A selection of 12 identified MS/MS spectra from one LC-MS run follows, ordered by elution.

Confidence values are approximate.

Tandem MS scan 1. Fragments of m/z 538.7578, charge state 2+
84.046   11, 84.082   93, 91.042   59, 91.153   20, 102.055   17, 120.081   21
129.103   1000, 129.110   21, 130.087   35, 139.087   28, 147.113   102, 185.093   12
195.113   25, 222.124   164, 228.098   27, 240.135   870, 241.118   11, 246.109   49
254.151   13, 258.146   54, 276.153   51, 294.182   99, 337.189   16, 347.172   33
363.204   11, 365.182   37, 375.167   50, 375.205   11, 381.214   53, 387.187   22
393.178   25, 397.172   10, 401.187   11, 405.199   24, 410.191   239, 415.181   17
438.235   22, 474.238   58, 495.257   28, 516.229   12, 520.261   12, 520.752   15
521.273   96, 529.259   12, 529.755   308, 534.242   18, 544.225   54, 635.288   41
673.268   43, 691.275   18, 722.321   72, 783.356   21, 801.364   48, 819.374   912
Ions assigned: 147.113 [y1+ +K]; 276.153 [y2+ +E]; 405.199 [y3+ +E]; 534.242 [y4+ +E]; 635.288 [y5+ +T]; 722.321 [y6+ +S]; 819.374 [y7+ +P]; 410.191 [y7++]; 474.238 [y8++ +K]; 258.146 [b2+ +EK]; 801.364 [b7+]; 401.187 [b7++]; 129.103 [y1-H2O+]; 130.087 [y1-NH3+]; 387.187 [y3-H2O+]; 516.229 [y4-H2O+]; 240.135 [b2-H2O+]; 241.118 [b2-NH3+]; 337.189 [b3-H2O+]; 783.356 [b7-H2O+]; 102.055 [a1+]; 529.755 [precursor-H2O++]; 185.093 [internal-PS]; 415.181 [internal-PSTE]; 544.225 [internal-PSTEE]; 673.268 [internal-PSTEEE]; 84.046 [imm E-H2O]; 84.082 [imm K-NH3]
Best hit: EKPSTEEEK (near certain)
Intensity explained: 81%
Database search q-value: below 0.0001

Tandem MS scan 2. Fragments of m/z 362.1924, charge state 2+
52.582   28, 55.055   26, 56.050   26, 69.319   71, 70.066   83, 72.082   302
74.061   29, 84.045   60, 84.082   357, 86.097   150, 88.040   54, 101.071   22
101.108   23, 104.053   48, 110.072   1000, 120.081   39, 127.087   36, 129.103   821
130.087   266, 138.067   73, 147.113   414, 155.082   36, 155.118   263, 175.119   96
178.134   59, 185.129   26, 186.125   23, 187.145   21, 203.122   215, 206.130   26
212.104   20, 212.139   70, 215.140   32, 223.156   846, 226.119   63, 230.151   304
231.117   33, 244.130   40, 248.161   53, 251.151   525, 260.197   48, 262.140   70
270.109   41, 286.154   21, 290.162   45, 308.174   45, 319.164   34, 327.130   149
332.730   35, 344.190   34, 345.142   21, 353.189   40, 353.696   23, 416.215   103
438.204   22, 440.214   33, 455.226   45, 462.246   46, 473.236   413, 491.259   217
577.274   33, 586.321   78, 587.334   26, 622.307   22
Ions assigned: 147.113 [y1+ +K]; 262.140 [y2+ +D]; 319.164 [y3+ +G]; 416.215 [y4+ +P]; 473.236 [y5+ +G]; 586.321 [y6+ +I]; 251.151 [b2+ +HI]; 308.174 [b3+ +G]; 462.246 [b5+ +PG]; 577.274 [b6+ +D]; 129.103 [y1-H2O+]; 130.087 [y1-NH3+]; 244.130 [y2-H2O+]; 455.226 [y5-H2O+]; 290.162 [b3-H2O+]; 223.156 [a2+]; 353.189 [precursor-H2O++]; 127.087 [internal-GP-CO]; 155.082 [internal-GP]; 212.104 [internal-GPG]; 270.109 [internal-PGD]; 327.130 [internal-GPGD]; 70.066 [imm P]; 84.082 [imm K-NH3]; 86.097 [imm L/I]; 88.040 [imm D]; 101.108 [imm K]; 110.072 [imm H]
Best hit: HIGPGDK (near certain)
Intensity explained: 70%
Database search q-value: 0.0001

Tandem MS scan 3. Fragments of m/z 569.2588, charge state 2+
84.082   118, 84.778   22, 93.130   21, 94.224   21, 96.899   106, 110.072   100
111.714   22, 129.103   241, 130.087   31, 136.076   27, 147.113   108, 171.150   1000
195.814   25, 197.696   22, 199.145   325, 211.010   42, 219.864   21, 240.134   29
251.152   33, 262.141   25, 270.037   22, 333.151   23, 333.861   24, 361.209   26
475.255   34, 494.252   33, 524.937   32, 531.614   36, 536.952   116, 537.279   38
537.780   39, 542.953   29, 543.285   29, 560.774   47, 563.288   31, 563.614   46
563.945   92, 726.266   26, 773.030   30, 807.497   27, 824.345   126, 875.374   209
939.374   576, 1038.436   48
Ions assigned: 147.113 [y1+ +K]; 262.141 [y2+ +D]; 361.209 [y3+ +V]; 475.255 [y4+ +N]; 824.345 [y7+ +SM(+15.99)D]; 939.374 [y8+ +D]; 1038.436 [y9+ +V]; 199.145 [b2+ +VV]; 129.103 [y1-H2O+]; 130.087 [y1-NH3+]; 875.374 [y8-CH4SO+]; 171.150 [a2+]; 84.082 [imm K-NH3]
Best hit: VVDSM(+15.99)DNVDK (near certain)
Intensity explained: 70%
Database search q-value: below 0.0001

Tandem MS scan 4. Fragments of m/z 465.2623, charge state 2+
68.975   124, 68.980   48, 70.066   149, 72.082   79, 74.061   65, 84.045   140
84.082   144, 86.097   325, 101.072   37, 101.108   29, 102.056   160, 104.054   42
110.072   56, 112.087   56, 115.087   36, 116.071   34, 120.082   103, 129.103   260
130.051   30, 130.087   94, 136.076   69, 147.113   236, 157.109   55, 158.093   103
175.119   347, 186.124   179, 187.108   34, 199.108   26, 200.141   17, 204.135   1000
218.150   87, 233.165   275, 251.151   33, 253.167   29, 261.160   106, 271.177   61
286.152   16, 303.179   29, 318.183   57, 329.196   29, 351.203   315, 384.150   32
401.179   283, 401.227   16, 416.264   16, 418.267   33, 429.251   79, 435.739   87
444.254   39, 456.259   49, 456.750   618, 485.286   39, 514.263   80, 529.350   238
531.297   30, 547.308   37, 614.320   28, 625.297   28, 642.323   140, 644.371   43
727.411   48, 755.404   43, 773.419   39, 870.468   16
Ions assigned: 175.119 [y1+ +R]; 416.264 [y3+ +QI]; 529.350 [y4+ +I]; 644.371 [y5+ +D]; 773.419 [y6+ +E]; 286.152 [b2+ +RE]; 401.179 [b3+ +D]; 514.263 [b4+ +I]; 642.323 [b5+ +Q]; 755.404 [b6+ +I]; 157.109 [y1-H2O+]; 158.093 [y1-NH3+]; 271.177 [y2-NH3+]; 384.150 [b3-NH3+]; 625.297 [b5-NH3+]; 727.411 [a6+]; 456.259 [precursor-H2O++]; 456.750 [precursor-NH3++]; 84.045 [imm E-H2O]; 86.097 [imm L/I]; 101.072 [imm Q]; 102.056 [imm E]; 112.087 [imm R-NH3]
Best hit: REDIQIR (near certain)
Intensity explained: 41%
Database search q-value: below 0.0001

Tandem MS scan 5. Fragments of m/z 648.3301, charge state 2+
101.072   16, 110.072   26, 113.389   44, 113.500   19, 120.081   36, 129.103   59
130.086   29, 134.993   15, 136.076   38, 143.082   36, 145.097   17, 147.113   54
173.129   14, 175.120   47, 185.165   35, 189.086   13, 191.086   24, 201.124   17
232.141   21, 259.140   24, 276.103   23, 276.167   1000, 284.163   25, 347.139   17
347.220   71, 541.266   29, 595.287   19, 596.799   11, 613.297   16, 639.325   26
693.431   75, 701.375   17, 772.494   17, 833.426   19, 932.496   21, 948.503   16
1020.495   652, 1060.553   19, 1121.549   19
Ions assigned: 175.120 [y1+ +R]; 276.167 [y2+ +T]; 595.287 [y5+ +GFD]; 276.103 [b3+ +SMG]; 347.139 [b4+ +A]; 701.375 [b7+ +VVR]; 1020.495 [b10+ +GFD]; 1121.549 [b11+ +T]; 259.140 [y2-NH3+]; 833.426 [y7-NH3+]; 932.496 [y8-NH3+]; 1060.553 [y10-NH3+]; 191.086 [a2+]; 639.325 [precursor-H2O++]; 120.081 [imm F]
Best hit: SMGAVVRGFDTR (very likely)
Intensity explained: 73%
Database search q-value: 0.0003

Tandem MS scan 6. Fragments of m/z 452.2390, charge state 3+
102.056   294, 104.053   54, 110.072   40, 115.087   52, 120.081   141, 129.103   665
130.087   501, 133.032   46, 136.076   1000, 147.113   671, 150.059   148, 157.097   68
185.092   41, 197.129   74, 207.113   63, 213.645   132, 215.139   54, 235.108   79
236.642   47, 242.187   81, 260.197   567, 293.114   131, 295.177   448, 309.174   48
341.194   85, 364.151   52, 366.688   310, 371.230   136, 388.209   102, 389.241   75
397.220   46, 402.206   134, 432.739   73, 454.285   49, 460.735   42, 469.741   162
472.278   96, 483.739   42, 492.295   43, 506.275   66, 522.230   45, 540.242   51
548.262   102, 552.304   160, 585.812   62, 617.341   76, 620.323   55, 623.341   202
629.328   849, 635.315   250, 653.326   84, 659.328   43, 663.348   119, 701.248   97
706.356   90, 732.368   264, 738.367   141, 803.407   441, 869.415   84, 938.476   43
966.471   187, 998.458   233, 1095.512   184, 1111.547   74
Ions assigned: 147.113 [y1+ +K]; 260.197 [y2+ +L]; 389.241 [y3+ +E]; 552.304 [y4+ +Y]; 623.341 [y5+ +A]; 738.367 [y6+ +D]; 585.812 [y9++ +RLY]; 629.328 [y10++ +S]; 185.092 [b2+ +PS]; 341.194 [b3+ +R]; 617.341 [b5+ +LY]; 309.174 [b5++]; 732.368 [b6+ +D]; 366.688 [b6++]; 803.407 [b7+ +A]; 402.206 [b7++]; 966.471 [b8+ +Y]; 483.739 [b8++]; 1095.512 [b9+ +E]; 548.262 [b9++]; 129.103 [y1-H2O+]; 130.087 [y1-NH3+]; 242.187 [y2-H2O+]; 371.230 [y3-H2O+]; 620.323 [y10-H2O++]; 157.097 [a2+]; 938.476 [a8+]; 207.113 [internal-AY-CO]; 235.108 [internal-AY]; 293.114 [internal-YE]; 364.151 [internal-AYE]; 102.056 [imm E]; 136.076 [imm Y]
Best hit: PSRLYDAYELK (very likely)
Intensity explained: 72%

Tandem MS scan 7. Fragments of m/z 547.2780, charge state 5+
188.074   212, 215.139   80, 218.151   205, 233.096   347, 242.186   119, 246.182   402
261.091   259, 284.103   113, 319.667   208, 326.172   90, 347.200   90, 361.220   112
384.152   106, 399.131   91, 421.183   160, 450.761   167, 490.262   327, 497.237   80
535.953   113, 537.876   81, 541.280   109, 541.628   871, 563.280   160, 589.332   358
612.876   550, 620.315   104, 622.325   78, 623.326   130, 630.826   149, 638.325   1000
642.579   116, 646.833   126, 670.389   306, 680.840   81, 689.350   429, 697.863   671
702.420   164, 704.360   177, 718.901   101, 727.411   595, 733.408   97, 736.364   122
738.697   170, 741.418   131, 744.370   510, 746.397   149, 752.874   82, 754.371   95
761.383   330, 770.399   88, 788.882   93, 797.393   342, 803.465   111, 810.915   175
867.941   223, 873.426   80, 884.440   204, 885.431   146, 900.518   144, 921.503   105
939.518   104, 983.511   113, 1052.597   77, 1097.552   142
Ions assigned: 218.151 [y2+ +AK]; 541.280 [y5+ +GHE]; 638.325 [y6+ +P]; 319.667 [y6++]; 630.826 [y11++]; 704.360 [y12++ +F]; 761.383 [y13++ +N]; 810.915 [y14++ +V]; 867.941 [y15++ +N]; 744.370 [y20+++]; 261.091 [b2+ +ME]; 620.315 [y6-H2O+]; 497.237 [y9-NH3++]; 752.874 [y13-NH3++]; 233.096 [a2+]; 384.152 [internal-PGDN]; 421.183 [internal-PGHE]
Best hit: MELKPGDNLNVNFHLRTDPGHEAK (very likely)
Intensity explained: 31%
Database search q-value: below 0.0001

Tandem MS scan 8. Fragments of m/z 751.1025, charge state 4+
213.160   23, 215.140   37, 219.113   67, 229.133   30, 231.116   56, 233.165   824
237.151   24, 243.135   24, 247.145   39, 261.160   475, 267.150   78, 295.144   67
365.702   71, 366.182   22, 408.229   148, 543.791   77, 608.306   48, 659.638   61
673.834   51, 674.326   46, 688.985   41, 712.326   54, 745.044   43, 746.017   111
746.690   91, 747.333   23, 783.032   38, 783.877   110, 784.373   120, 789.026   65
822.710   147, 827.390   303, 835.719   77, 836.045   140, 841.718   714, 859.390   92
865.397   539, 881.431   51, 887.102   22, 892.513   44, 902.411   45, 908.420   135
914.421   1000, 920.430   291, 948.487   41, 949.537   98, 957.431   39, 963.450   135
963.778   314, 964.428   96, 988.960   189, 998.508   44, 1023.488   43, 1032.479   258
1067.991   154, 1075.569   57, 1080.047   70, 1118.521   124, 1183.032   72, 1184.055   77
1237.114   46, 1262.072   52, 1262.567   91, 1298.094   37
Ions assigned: 237.151 [y4++]; 365.702 [y7++ +AGE]; 543.791 [y11++]; 608.306 [y12++ +E]; 673.834 [y13++ +M]; 783.877 [y15++ +GY]; 827.390 [y16++ +S]; 920.430 [y17++ +W]; 988.960 [y18++ +H]; 659.638 [y18+++]; 1032.479 [y19++ +S]; 1067.991 [y20++ +A]; 712.326 [y20+++]; 1118.521 [y21++ +T]; 746.017 [y21+++]; 1183.032 [y22++ +E]; 789.026 [y22+++]; 822.710 [y23+++ +T]; 1262.072 [y24++ +G]; 841.718 [y24+++]; 865.397 [y25+++ +A]; 914.421 [y26+++ +F]; 963.450 [y27+++ +F]; 261.160 [b2+ +IF]; 408.229 [b3+ +F]; 229.133 [y2-NH3+]; 233.165 [a2+]; 219.113 [internal-FA]; 267.150 [internal-FF-CO]; 295.144 [internal-FF]; 366.182 [internal-FFA]; 784.373 [y15++ isotope]; 963.778 [y27+++ isotope]; 1262.567 [y24++ isotope]
Best hit: IFFAGTETASHWSGYMEGAVEAGERAAR (near certain)
Intensity explained: 80%
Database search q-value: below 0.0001

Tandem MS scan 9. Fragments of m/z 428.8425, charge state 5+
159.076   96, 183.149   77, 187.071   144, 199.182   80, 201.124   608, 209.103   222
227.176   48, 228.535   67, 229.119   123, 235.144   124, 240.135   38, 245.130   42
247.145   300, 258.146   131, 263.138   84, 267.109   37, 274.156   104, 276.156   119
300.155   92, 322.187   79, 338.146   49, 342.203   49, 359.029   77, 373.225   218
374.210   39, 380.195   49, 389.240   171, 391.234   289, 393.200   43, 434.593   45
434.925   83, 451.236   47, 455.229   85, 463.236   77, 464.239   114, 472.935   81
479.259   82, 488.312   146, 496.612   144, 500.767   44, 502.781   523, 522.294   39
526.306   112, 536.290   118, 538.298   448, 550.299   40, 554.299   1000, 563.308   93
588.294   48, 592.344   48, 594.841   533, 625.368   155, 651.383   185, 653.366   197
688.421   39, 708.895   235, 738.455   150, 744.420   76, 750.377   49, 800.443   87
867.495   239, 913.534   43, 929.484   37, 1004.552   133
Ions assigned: 276.156 [y2+ +EK]; 389.240 [y3+ +L]; 488.312 [y4+ +V]; 625.368 [y5+ +H]; 738.455 [y6+ +I]; 867.495 [y7+ +E]; 1004.552 [y8+ +H]; 502.781 [y8++]; 538.298 [y9++ +A]; 594.841 [y10++ +L]; 651.383 [y11++ +I]; 434.593 [y11+++]; 708.895 [y12++ +D]; 472.935 [y12+++]; 744.420 [y13++ +A]; 496.612 [y13+++]; 391.234 [b3+ +KYV]; 554.299 [b4+ +Y]; 653.366 [b5+ +V]; 258.146 [y2-H2O+]; 274.156 [b2-H2O+]; 373.225 [b3-H2O+]; 374.210 [b3-NH3+]; 536.290 [b4-H2O+]; 526.306 [a4+]; 159.076 [internal-AD-CO]; 187.071 [internal-AD]; 199.182 [internal-IL-CO]; 201.124 [internal-DI-CO]; 209.103 [internal-AH]; 227.176 [internal-IL]; 229.119 [internal-DI]; 235.144 [internal-YV-CO]; 263.138 [internal-YV]; 267.109 [internal-HE]; 300.155 [internal-ADI]; 322.187 [internal-LAH]; 338.146 [internal-AHE]; 342.203 [internal-DIL]; 380.195 [internal-HEI]; 479.259 [internal-EIHV]
Best hit: KYVYVADILAHEIHVLEK (near certain)
Intensity explained: 82%
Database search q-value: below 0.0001

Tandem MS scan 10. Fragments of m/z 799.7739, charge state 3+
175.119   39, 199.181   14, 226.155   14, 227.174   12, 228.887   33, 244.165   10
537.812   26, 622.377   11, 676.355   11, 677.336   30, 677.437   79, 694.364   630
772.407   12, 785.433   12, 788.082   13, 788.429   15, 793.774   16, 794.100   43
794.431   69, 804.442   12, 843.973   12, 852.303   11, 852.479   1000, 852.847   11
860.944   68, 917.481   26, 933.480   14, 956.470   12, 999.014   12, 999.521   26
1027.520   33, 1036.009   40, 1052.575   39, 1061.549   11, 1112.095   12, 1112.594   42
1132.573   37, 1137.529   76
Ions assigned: 175.119 [y1+ +R]; 677.437 [y5+]; 852.479 [y14++]; 1052.575 [y18++]; 694.364 [b6+]; 860.944 [b15++]; 917.481 [b16++ +I]; 999.014 [b17++ +Y]; 1112.095 [b19++ +LL]; 843.973 [y14-NH3++]; 676.355 [b6-H2O+]; 677.336 [b6-NH3+]; 794.431 [b14-H2O++]; 793.774 [precursor-H2O+++]; 794.100 [precursor-NH3+++]; 199.181 [internal-LL-CO]; 227.174 [internal-LL]; 999.521 [b17++ isotope]
Best hit: HRATLDPSVPRDFIDIYLLR (very likely)
Intensity explained: 83%
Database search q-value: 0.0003

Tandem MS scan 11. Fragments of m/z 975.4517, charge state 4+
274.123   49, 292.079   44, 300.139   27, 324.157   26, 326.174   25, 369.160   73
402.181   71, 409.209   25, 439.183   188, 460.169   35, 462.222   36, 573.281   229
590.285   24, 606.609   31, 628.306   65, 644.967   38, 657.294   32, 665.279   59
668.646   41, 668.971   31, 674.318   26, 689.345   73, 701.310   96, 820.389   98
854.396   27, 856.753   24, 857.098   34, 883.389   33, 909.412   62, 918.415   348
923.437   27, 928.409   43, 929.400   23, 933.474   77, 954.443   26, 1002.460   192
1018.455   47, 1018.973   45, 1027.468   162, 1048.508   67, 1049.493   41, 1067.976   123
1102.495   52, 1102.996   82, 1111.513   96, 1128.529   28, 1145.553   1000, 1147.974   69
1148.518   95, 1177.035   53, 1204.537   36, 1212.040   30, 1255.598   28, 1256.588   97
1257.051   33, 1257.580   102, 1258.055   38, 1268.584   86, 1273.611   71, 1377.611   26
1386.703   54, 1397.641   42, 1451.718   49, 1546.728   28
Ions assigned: 462.222 [y4+]; 689.345 [y6+ +NL]; 820.389 [y7+ +M]; 933.474 [y8+ +I]; 1048.508 [y9+ +D]; 1145.553 [y10+ +P]; 573.281 [y10++]; 1273.611 [y11+ +Q]; 1386.703 [y12+ +L]; 1546.728 [y13+ +C(+57.02)]; 923.437 [y16++ +PAM]; 657.294 [b6+]; 883.389 [b8+ +PE]; 1027.468 [b19++]; 1111.513 [b21++ +PA]; 1177.035 [b22++ +M]; 1257.051 [b23++ +C(+57.02)]; 1377.611 [b25++ +LQ]; 402.181 [y7-NH3++]; 1128.529 [y10-NH3+]; 1255.598 [y11-H2O+]; 1256.588 [y11-NH3+]; 628.306 [y11-H2O++]; 1148.518 [b10-H2O+]; 954.443 [b18-H2O++]; 1018.455 [b19-H2O++]; 1102.996 [b21-NH3++]; 274.123 [internal-C(+57.02)L]; 292.079 [internal-MC(+57.02)]; 300.139 [internal-PAM]; 324.157 [internal-PPE]; 326.174 [internal-PDI]; 439.183 [internal-PPED]; 460.169 [internal-PAMC(+57.02)]; 665.279 [internal-PPEDPE]; 701.310 [internal-PAMC(+57.02)LQ]
Best hit: FAPPEDPEPWSGVRDGTSQPAMC(+57.02)LQPDIMNLEDAK (very likely)
Intensity explained: 65%
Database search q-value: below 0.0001

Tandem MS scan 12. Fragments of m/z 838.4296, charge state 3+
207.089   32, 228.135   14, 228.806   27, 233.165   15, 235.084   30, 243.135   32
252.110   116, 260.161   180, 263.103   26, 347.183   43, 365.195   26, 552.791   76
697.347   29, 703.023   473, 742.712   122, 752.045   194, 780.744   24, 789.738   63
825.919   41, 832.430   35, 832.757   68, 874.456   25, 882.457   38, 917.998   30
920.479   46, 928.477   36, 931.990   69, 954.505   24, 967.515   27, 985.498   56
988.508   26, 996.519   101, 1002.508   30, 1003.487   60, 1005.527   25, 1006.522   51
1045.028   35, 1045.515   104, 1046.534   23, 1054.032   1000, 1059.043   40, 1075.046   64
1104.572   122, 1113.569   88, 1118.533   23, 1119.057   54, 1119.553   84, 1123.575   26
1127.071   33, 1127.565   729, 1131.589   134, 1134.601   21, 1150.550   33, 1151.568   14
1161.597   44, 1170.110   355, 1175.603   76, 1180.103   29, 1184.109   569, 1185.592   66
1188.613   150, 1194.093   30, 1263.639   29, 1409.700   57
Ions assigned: 260.161 [y2+ +LQ]; 1409.700 [y11+]; 1006.522 [y16++]; 1075.046 [y17++ +H]; 1131.589 [y18++ +L]; 1188.613 [y19++ +N]; 252.110 [b2+ +HN]; 365.195 [b3+ +L]; 1104.572 [b9+]; 552.791 [b9++]; 825.919 [b13++]; 882.457 [b14++ +L]; 931.990 [b15++ +V]; 996.519 [b16++ +E]; 1054.032 [b17++ +D]; 1127.565 [b18++ +F]; 1184.109 [b19++ +L]; 243.135 [y2-NH3+]; 1263.639 [y10-NH3+]; 1180.103 [y19-NH3++]; 235.084 [b2-NH3+]; 347.183 [b3-H2O+]; 1045.028 [b17-H2O++]; 1045.515 [b17-NH3++]; 1119.057 [b18-NH3++]; 1175.603 [b19-NH3++]; 832.430 [precursor-H2O+++]; 832.757 [precursor-NH3+++]; 228.135 [internal-NL]; 263.103 [internal-DF]; 1119.553 [b18-NH3++ isotope]
Best hit: HNLHLRFADEFNRLVEDFLQ (near certain)
Intensity explained: 66%
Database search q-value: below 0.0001

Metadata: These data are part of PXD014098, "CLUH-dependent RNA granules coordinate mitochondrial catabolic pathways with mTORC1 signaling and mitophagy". Sample: Mus musculus. Conditions of this sample: material: primary hepatocytes; genotype: liver-specific Cluh knockout. Proteins were proteolysed with trypsin. Setup: Q Exactive, HCD.